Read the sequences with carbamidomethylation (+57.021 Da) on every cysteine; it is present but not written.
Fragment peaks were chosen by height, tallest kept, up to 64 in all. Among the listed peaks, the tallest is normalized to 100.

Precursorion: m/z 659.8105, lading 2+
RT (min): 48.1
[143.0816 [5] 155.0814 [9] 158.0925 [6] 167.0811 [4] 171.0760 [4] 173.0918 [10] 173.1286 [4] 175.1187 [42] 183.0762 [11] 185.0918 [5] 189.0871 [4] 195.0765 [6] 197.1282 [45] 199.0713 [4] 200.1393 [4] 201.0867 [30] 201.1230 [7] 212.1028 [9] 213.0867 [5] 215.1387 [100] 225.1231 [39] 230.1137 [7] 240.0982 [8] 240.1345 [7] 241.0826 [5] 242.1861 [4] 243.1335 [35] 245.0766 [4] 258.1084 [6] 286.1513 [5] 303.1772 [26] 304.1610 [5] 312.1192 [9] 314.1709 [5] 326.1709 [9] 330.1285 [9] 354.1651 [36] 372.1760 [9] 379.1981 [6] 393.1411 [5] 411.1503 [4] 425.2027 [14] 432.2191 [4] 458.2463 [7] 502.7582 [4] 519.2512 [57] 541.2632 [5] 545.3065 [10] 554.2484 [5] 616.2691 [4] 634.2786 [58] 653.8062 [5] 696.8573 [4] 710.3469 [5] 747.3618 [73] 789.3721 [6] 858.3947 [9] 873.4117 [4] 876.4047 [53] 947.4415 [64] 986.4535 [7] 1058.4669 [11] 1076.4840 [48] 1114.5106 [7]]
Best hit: ELEAELDSEQR - 99%
Calculated monoisotopic mass: 1317.6048 Da
Mass error: +1.2 ppm
Matched intensity: 77%
Bond coverage: 9 of 10
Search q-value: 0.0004
Measured neutral mass: 1317.606 Da
Order taken from the database: E1-L2
Matched peaks:
[143.0816 [5][?] 155.0814 [9][?] 158.0925 [6][y(1)-NH3] 167.0811 [4][?] 171.0760 [4][?] 173.0918 [10][int(EA-CO)] 173.1286 [4][?] 175.1187 [42][y(1)] 183.0762 [11][int(EA-H2O)] 185.0918 [5][?] 189.0871 [4][?] 195.0765 [6][?] 197.1282 [45][?] 199.0713 [4][?] 200.1393 [4][?] 201.0867 [30][int(EA)] 201.1230 [7][?] 212.1028 [9][?] 213.0867 [5][?] 215.1387 [100][a(2)] 225.1231 [39][b(2)-H2O] 230.1137 [7][int(EQ-CO)] 240.0982 [8][int(EQ-H2O)] 240.1345 [7][?] 241.0826 [5][?] 242.1861 [4][?] 243.1335 [35][b(2)] 245.0766 [4][?] 258.1084 [6][int(EQ)] 286.1513 [5][y(2)-NH3] 303.1772 [26][y(2)] 304.1610 [5][?] 312.1192 [9][int(EAE-H2O)] 314.1709 [5][int(LEA)] 326.1709 [9][?] 330.1285 [9][int(EAE)] 354.1651 [36][b(3)-H2O] 372.1760 [9][b(3)] 379.1981 [6][?] 393.1411 [5][?] 411.1503 [4][?] 425.2027 [14][b(4)-H2O] 432.2191 [4][y(3)] 458.2463 [7][?] 502.7582 [4][?] 519.2512 [57][y(4)] 541.2632 [5][?] 545.3065 [10][?] 554.2484 [5][b(5)-H2O] 616.2691 [4][y(5)-H2O] 634.2786 [58][y(5)] 653.8062 [5][?] 696.8573 [4][?] 710.3469 [5][?] 747.3618 [73][y(6)] 789.3721 [6][?] 858.3947 [9][y(7)-H2O] 873.4117 [4][?] 876.4047 [53][y(7)] 947.4415 [64][y(8)] 986.4535 [7][?] 1058.4669 [11][y(9)-H2O] 1076.4840 [48][y(9)] 1114.5106 [7][?]]

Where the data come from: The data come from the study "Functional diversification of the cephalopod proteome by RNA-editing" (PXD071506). Organisms in this study: Homo sapiens and Doryteuthis pealeii. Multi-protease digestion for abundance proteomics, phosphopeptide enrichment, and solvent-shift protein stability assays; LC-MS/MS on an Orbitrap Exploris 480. The proteins were cleaved with trypsin. Acquisition details: instrument Orbitrap Exploris 480, fragmentation HCD.